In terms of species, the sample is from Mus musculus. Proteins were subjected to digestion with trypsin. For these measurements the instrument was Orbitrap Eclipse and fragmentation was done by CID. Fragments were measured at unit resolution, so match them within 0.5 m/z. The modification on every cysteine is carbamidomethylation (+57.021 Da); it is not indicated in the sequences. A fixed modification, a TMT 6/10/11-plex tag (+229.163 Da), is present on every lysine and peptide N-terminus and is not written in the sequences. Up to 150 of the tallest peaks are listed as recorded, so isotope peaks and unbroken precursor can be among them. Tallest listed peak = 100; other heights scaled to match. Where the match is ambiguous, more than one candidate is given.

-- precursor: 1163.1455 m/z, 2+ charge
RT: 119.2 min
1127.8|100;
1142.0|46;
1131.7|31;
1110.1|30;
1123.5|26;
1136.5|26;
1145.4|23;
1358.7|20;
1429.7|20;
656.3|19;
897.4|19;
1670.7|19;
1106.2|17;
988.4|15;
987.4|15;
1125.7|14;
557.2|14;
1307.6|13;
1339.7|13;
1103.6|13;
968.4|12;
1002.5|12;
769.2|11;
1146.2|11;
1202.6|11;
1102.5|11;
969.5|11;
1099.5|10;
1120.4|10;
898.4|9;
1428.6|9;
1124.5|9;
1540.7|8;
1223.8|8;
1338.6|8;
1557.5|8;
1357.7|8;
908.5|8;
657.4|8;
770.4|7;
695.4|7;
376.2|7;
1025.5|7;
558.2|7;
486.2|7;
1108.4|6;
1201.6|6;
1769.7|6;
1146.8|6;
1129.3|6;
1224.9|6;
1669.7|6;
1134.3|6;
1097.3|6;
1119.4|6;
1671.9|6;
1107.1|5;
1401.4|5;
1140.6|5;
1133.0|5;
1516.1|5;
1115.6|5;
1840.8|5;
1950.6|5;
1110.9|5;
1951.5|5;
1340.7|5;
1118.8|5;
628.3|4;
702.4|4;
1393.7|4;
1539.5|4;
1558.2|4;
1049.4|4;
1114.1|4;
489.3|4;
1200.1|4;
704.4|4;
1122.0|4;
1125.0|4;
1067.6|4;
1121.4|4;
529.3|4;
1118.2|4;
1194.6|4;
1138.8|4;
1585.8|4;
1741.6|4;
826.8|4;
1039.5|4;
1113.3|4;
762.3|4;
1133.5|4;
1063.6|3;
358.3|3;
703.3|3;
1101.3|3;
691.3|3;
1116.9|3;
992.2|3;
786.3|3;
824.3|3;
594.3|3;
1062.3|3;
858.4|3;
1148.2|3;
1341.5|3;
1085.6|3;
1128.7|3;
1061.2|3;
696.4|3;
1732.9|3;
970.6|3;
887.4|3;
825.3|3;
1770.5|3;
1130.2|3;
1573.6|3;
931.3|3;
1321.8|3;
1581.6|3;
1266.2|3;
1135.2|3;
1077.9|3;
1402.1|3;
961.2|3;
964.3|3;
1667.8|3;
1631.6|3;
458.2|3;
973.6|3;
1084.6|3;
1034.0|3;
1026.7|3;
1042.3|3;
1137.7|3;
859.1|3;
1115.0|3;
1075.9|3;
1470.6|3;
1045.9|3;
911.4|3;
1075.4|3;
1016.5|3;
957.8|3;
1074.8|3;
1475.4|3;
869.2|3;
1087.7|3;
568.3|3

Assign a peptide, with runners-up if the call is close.
QQAVLQAGVVDYETFAK
Confidence: confident

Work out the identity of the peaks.
y1 = 376.2 | a2 = 458.2 | b2 = 486.2 | a3 = 529.3 | b3 = 557.2 | b3 isotope = 558.2 | y3 = 594.3 | a4 = 628.3 | b4 = 656.3 | b4 isotope = 657.4 | y4 = 695.4 | y4 isotope = 696.4 | y5 = 824.3 | b6 = 897.4 | b6 isotope = 898.4 | b7 = 968.4 | y6 = 987.4 | b8 = 1025.5 | b8 isotope = 1026.7 | y7 = 1102.5 | y8 = 1201.6 | b11 = 1338.6 | y10-H2O = 1339.7 | y10 = 1357.7 | y11 = 1428.6 | y13 = 1669.7

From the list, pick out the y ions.
y1, y3, y4, y5, y6, y7, y8, y10, y11 and y13.